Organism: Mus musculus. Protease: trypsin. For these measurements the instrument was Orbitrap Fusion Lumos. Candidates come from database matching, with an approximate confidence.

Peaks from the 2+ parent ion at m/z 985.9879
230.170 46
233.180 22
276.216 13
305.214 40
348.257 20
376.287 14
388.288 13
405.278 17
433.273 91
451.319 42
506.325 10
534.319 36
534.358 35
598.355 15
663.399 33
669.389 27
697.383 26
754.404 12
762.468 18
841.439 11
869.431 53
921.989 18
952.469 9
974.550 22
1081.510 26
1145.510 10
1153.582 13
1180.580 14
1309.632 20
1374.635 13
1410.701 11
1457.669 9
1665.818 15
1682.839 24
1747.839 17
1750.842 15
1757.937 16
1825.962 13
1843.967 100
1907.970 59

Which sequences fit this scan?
{"[TMTpro]-QTYGDM[Oxidation]EVEM[Oxidation]K[TMTpro]": "99%"}

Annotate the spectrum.
433.273 [b1] | 869.431 [b5] | 451.319 [y1] | 305.214 [intact tag] | 534.319 [b2] | 534.358 [y2-64] | 663.399 [y3-64] | 669.389 [a3] | 1081.510 [b7-64] | 697.383 [b3] | 762.468 [y4-64] | 405.278 [a1] | 598.355 [y2] | 1180.580 [b8-64] | 754.404 [b4] | 841.439 [a5] | 506.325 [a2] | 1145.510 [b7] | 952.469 [b6-64]

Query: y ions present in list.
y1 and y2.

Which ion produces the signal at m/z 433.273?
m/z: 433.273 | Ion: b1 | Description: the first residue (Q), charge 1+

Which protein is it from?
Receptor-type tyrosine-protein phosphatase C (Ptprc, P06800), residues 1070 to 1080; it is shared, with other genes numbering 1.